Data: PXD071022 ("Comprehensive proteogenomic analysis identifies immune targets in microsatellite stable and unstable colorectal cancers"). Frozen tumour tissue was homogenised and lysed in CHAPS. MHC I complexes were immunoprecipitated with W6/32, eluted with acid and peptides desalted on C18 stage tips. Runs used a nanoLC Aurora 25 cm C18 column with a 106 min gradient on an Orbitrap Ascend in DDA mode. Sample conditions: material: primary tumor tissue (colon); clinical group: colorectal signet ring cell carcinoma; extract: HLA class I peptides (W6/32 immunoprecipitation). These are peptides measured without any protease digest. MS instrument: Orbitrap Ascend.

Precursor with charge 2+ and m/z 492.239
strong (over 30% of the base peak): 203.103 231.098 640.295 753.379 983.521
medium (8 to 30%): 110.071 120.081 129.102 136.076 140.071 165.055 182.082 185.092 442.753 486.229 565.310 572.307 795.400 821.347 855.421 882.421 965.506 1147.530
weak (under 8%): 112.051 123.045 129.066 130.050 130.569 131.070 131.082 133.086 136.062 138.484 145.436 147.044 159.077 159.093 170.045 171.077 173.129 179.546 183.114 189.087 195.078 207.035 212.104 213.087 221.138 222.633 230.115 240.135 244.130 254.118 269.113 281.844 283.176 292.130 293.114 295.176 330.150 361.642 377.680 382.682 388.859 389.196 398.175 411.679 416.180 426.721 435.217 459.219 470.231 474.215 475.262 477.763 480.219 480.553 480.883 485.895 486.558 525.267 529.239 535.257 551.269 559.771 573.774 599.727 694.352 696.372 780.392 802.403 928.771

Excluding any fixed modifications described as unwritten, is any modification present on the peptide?
No reportable modification.

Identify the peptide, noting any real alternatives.
TEIDKGSAY
Confidence: 95%

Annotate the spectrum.
  182.082 y1
  525.267 y5
  640.295 y6
  753.379 y7
  882.421 y8
  231.098 b2
  802.403 b8
  213.087 b2-H2O
  203.103 a2
  136.076 imm. Y

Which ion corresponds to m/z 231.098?
Assignment for m/z 231.098: b2, i.e. the first 2 residues (TE), charge 1+.